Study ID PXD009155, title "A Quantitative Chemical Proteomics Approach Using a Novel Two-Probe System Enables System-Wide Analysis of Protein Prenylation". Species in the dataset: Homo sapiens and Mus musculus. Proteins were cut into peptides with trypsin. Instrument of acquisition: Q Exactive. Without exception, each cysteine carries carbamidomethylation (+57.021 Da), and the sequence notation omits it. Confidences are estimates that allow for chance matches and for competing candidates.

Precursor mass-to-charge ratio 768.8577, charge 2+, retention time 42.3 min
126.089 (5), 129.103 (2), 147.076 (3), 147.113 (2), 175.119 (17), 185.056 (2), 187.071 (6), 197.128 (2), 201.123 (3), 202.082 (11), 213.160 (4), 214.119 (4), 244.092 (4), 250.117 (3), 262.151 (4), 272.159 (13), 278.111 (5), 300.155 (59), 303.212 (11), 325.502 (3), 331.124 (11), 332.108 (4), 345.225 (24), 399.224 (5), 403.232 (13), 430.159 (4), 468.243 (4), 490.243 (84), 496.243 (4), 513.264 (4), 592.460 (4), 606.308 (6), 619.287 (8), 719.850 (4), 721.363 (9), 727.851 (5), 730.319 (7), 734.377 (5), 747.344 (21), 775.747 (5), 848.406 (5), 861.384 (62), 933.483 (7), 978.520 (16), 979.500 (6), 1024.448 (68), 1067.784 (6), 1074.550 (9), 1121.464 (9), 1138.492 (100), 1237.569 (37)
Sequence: ADIVNYNQEPMSR
Confidence in the match: 99%
Next best: nothing close
Elemental formula: C64H101N19O23S; Calculated mass: 1535.7038 Da; Share of listed intensity explained: 73%; Cleavages seen: 10 of 12; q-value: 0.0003; Species: Homo sapiens; Measured neutral mass: 1535.701 Da
Fragment assignments: y1 = 175.119, b2 = 187.071, int IV = 213.160, int VN = 214.119, int NY-CO = 250.117, y2 = 262.151, a3 = 272.159, int NY = 278.111, b3 = 300.155, b4 = 399.224, y4 = 490.243, b5-NH3 = 496.243, b5 = 513.264, y5 = 619.287, y6-NH3 = 730.319, y6 = 747.344, y7 = 861.384, y8 = 1024.448, y9-NH3 = 1121.464, y9 = 1138.492, y10 = 1237.569